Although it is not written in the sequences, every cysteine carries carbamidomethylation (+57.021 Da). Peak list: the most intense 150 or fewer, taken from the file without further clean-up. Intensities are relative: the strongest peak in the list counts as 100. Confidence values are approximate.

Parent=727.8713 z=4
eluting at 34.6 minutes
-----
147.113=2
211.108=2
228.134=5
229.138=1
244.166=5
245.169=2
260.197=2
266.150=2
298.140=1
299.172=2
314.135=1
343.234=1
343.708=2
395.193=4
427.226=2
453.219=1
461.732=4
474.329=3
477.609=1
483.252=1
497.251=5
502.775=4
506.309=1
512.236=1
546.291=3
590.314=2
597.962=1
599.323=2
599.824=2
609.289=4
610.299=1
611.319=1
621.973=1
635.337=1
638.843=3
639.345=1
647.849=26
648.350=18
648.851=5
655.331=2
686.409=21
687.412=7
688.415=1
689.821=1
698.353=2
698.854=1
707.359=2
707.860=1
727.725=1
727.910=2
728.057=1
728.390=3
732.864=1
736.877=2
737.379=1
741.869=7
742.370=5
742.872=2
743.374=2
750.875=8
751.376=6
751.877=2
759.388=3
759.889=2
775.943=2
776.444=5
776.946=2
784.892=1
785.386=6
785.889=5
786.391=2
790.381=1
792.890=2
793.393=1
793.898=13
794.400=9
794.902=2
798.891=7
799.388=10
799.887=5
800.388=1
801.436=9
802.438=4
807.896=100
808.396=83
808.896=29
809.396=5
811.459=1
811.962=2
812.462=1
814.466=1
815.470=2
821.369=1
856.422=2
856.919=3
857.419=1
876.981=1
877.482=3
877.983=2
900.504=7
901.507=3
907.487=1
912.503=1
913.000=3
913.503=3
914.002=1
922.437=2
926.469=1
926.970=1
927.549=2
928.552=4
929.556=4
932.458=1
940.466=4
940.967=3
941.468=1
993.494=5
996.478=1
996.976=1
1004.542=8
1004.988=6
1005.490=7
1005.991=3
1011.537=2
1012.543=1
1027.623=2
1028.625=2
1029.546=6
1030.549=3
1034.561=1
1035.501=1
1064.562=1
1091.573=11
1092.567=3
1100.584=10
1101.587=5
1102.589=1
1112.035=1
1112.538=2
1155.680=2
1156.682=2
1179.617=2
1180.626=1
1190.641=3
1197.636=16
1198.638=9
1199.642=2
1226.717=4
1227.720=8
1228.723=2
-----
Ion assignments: 147.113 y1, 260.197 y2, 266.150 internal PPA, 298.140 internal PAE, 314.135 internal PDT, 343.708 y6^2+, 395.193 internal PPAE, 474.329 y4, 512.236 internal PAEVD, 590.314 y11-18^2+, 599.323 y11^2+, 599.824 y11^2+ 13C, 609.289 internal PPAEVD, 611.319 b11-18^2+, 638.843 y12-18^2+, 639.345 y12-18^2+ 13C, 647.849 y12^2+, 648.350 y12^2+ 13C, 648.851 y12^2+ 13C2, 655.331 b12-17^2+, 686.409 y6, 687.412 y6 13C, 688.415 y6 13C2, 698.353 b13-18^2+, 698.854 b13-18^2+ 13C, 707.359 b13^2+, 707.860 b13^2+ 13C, 741.869 b14-18^2+, 742.370 b14-18^2+ 13C, 742.872 b14-18^2+ 13C2, 743.374 b14-18^2+ 13C3, 750.875 b14^2+, 751.376 b14^2+ 13C, 751.877 b14^2+ 13C2, 798.891 b15-18^2+, 799.388 b15-17^2+, 799.887 b15-17^2+ 13C, 800.388 b15-17^2+ 13C2, 801.436 y7, 802.438 y7 13C, 807.896 b15^2+, 808.396 b15^2+ 13C, 808.896 b15^2+ 13C2, 809.396 b15^2+ 13C3, 856.422 b16^2+, 856.919 b16^2+ 13C, 857.419 b16^2+ 13C2, 900.504 y8, 901.507 y8 13C, 940.466 b18^2+, 940.967 b18^2+ 13C, 941.468 b18^2+ 13C2, 996.478 b19-17^2+, 996.976 b19-17^2+ 13C, 1004.988 b19^2+, 1005.490 b19^2+ 13C, 1005.991 b19^2+ 13C2, 1011.537 y9-18, 1012.543 y9-18 13C, 1029.546 y9, 1030.549 y9 13C, 1100.584 y10, 1101.587 y10 13C, 1102.589 y10 13C2, 1112.035 b21^2+, 1112.538 b21^2+ 13C, 1179.617 y11-18, 1180.626 y11-18 13C, 1197.636 y11, 1198.638 y11 13C, 1199.642 y11 13C2
Candidates, best first:
  ESELPRRVNSASSSNPPAEVDPDTILK, 0.90
Mods: none; Monoisotopic mass: 2907.4574 Da; Precursor error: -0.4 ppm; Intensity explained: 71%; Backbone bonds with an ion: 12 of 26; Protein's organism: Homo sapiens; Residues whose order the peaks leave open: E1-S13, P22-D23, T24-I25

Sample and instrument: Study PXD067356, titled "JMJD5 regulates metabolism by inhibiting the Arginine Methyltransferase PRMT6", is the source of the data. Species in the dataset: Homo sapiens and Mus musculus. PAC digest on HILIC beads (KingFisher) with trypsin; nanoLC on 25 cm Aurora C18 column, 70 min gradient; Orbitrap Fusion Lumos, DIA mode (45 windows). Sample details: genotype: JMJD5 catalytically dead mutant. The digesting enzyme was trypsin. Instrument and fragmentation method: Orbitrap Fusion Lumos, HCD.